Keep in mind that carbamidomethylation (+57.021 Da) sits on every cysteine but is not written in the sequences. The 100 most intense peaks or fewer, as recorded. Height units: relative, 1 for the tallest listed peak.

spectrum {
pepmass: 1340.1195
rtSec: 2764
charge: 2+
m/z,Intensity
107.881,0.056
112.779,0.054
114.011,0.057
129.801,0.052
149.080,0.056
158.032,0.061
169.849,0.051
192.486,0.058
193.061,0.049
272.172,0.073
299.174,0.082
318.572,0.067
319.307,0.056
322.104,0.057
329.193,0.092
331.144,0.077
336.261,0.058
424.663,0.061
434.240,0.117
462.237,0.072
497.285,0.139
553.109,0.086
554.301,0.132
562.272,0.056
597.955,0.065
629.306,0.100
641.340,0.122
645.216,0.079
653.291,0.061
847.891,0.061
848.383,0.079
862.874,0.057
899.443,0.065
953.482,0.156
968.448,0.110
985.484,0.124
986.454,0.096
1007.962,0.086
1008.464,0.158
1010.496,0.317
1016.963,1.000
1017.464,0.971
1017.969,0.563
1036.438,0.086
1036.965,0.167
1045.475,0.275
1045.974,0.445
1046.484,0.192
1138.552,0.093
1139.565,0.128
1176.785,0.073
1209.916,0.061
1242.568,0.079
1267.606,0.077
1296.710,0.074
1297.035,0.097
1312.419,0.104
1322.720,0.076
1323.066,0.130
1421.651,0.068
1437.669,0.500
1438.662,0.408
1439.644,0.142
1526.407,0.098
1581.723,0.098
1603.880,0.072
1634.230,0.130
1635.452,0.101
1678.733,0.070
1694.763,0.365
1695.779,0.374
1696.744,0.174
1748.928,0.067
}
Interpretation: GFSGLQGPPGSP[+15.9949]GSP[+15.9949]GEQGPSGASGPAGPR
P(correct): 75%
Runners-up: none of these (prob. 25%)
Assignments: 272.17 [y2]; 299.17 [GLQ internal]; 329.19 [y3]; 331.14 [b4-H2O]; 434.24 [a5]; 462.24 [b5]; 497.29 [y5]; 554.30 [y6]; 629.31 [b7-H2O]; 641.34 [y7]; 847.89 [y19++]; 953.48 [y11]; 968.45 [y22++]; 985.48 [b11]; 1007.96 [y23-H2O++]; 1008.46 [y23-NH3++]; 1010.50 [y12]; 1016.96 [y23++]; 1017.46 [y23++ iso1]; 1017.97 [y23++ iso2]; 1036.97 [y24-NH3++]; 1045.48 [y24++]; 1045.97 [y24++ iso1]; 1046.48 [y24++ iso2]; 1138.55 [y13]; 1139.57 [y13 iso1]; 1242.57 [b14]; 1267.61 [y14]; 1437.67 [y16]; 1438.66 [y16 iso1]; 1581.72 [y18]; 1694.76 [y19]; 1695.78 [y19 iso1]

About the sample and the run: Proteins were digested with trypsin. For these measurements the instrument was LTQ Orbitrap Velos.